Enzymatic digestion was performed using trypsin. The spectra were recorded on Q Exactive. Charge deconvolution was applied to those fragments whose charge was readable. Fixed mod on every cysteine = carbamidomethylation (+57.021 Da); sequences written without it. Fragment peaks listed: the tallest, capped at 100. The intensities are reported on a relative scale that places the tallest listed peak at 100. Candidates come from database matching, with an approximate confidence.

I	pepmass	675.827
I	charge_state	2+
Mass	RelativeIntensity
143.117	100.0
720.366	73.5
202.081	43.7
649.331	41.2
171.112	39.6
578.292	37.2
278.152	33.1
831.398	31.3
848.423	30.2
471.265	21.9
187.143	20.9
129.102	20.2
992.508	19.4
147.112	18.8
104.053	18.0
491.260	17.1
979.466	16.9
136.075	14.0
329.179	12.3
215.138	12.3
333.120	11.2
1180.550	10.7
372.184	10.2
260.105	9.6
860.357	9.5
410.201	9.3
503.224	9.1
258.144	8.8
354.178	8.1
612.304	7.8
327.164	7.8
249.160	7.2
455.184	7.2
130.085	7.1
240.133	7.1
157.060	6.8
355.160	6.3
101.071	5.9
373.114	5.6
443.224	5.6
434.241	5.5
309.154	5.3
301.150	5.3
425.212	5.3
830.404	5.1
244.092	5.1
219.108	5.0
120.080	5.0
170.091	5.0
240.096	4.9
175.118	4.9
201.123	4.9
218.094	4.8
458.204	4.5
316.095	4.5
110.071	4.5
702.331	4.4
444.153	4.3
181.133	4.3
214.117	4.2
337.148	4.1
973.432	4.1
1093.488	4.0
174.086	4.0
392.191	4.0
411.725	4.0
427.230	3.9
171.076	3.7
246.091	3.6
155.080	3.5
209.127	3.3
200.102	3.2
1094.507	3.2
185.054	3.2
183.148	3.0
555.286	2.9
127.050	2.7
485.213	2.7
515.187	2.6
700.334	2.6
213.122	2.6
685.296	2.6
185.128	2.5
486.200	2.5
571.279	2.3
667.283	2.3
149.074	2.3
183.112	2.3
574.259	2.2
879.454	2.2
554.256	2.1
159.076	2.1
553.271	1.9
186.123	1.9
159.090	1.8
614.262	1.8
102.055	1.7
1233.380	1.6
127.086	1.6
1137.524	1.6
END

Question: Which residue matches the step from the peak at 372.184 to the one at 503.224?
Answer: The gap comes to 131.040. The residue that fits is methionine (M), residue mass 131.040.

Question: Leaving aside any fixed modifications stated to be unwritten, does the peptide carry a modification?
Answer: None.

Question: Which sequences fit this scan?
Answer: GISNMQAASGGVMK
How sure: confident
Next best: none

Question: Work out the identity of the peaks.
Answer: 147.112 = y1+, 278.152 = y2+, 434.241 = y4+, 491.260 = y5+, 578.292 = y6+, 649.331 = y7+, 720.366 = y8+, 848.423 = y9+, 979.466 = y10+, 1180.550 = y12+, 171.112 = b2+, 258.144 = b3+, 372.184 = b4+, 503.224 = b5+, 129.102 = y1-H2O+, 130.085 = y1-NH3+, 830.404 = y9-H2O+, 831.398 = y9-NH3+, 240.133 = b3-H2O+, 354.178 = b4-H2O+, 355.160 = b4-NH3+, 485.213 = b5-H2O+, 486.200 = b5-NH3+, 614.262 = b6-NH3+, 685.296 = b7-NH3+, 143.117 = a2+, 159.076 = internal AS, 174.086 = internal SN-CO, 183.112 = internal IS-H2O, 200.102 = internal QA, 201.123 = internal IS, 202.081 = internal SN, 214.117 = internal GGV, 218.094 = internal NM-CO, 246.091 = internal NM, 260.105 = internal MQ, 301.150 = internal SGGV, 333.120 = internal SNM, 101.071 = Imm-Q, 104.053 = Imm-M